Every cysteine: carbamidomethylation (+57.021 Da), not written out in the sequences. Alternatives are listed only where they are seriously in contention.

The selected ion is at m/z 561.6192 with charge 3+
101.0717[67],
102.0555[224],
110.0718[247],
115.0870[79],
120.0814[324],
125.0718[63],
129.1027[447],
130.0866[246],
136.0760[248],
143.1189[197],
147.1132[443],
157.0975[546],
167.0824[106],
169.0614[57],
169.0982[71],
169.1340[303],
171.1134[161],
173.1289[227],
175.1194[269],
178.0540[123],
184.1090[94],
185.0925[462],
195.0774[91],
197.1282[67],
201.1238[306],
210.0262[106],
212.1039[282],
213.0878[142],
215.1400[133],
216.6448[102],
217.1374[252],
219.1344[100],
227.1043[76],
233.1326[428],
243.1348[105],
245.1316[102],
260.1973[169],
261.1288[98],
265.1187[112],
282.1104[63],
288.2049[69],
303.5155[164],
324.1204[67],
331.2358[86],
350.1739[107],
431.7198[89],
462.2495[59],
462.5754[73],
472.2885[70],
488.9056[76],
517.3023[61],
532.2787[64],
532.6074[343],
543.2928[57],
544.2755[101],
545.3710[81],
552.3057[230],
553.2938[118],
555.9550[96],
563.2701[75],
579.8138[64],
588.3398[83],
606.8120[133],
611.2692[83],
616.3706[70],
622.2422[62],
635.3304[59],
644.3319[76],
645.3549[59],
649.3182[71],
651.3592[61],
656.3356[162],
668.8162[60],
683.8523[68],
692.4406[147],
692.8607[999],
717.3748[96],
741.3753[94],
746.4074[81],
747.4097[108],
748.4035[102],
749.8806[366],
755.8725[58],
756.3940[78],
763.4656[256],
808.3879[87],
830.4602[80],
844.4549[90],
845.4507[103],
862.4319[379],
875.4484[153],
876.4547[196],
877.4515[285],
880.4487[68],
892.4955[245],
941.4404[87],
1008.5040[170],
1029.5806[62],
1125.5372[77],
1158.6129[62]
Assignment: SPNPEEHEAFTLAIK
How sure: confident, 99%
Modified residues: none
Chemical formula: C75H115N19O25
Theoretical neutral mass: 1681.8312 Da
Mass error: +2.7 ppm
Share of listed intensity explained: 40%
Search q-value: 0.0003
Source protein: Phosphoglucomutase (KB449_35455, A0ABT6TUQ0)
Order taken from the database: H7-E8, T11-L12
Peak annotations:
- y1, 147.1132
- y2, 260.1973
- y3, 331.2358
- y5, 545.3710
- y6, 692.4406
- y7, 763.4656
- y9, 1029.5806
- y10, 1158.6129
- y10^2, 579.8138
- y11^2, 644.3319
- y12^2, 692.8607
- y13^2, 749.8806
- y14^3, 532.6074
- b2, 185.0925
- y1-H2O, 129.1027
- y1-NH3, 130.0866
- y11-H2O^2, 635.3304
- y12-H2O^2, 683.8523
- y13-NH3^2, 741.3753
- b2-H2O, 167.0824
- b3-NH3, 282.1104
- b11-H2O^2, 611.2692
- a2, 157.0975
- E immonium, 102.0555
- H immonium, 110.0718
- F immonium, 120.0814

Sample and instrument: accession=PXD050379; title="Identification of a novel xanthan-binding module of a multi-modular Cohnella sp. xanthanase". Sample from Cohnella sp. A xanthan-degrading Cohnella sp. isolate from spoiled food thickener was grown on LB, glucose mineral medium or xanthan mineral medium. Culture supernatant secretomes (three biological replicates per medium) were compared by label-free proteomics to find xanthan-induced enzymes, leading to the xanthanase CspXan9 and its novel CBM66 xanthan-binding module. Enzyme used for proteolysis: trypsin. Precursors were fragmented using HCD; instrument: Q Exactive HF.